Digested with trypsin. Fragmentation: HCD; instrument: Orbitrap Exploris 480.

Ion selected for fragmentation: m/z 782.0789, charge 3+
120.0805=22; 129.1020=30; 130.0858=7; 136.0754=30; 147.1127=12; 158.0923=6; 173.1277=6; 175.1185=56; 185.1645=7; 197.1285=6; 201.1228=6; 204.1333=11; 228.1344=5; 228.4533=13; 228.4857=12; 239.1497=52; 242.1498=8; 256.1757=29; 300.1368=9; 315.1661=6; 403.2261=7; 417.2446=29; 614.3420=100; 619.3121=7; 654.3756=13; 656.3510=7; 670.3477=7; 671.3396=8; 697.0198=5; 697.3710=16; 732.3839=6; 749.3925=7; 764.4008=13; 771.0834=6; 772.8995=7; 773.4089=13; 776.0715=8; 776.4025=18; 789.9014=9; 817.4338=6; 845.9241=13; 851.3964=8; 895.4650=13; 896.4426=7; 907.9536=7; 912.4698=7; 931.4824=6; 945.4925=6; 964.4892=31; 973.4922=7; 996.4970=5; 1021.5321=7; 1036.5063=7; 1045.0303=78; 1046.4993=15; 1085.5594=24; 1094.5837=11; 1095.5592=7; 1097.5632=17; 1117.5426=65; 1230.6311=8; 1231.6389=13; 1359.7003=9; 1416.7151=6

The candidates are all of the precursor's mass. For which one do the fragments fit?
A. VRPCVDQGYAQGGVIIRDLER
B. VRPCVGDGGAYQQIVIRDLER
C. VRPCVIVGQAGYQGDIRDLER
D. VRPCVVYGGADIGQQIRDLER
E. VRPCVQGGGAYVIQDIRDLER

Answer: D

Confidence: very high, 99%
Peaks accounted for:
- y1, 175.12
- y3, 417.24
- y10++, 614.34
- y14++, 764.40
- y15++, 845.92
- y16++, 895.47
- y18++, 996.50
- y19++, 1045.03
- y19+++, 697.02
- b2, 256.18
- b6, 654.38
- b7, 817.43
- b9, 931.48
- b11, 1117.54
- b12, 1230.63
- b18++, 964.49
- b20++, 1085.56
- y1-NH3, 158.09
- y5-NH3, 671.34
- y9-NH3, 1097.56
- y19-NH3++, 1036.51
- b2-NH3, 239.15
- b2-NH3++, 120.08
- prec-H2O+++, 776.07
- prec-NH3+++, 776.40
- QI internal, 242.15
- PCV internal, 300.14
- immonium Y, 136.08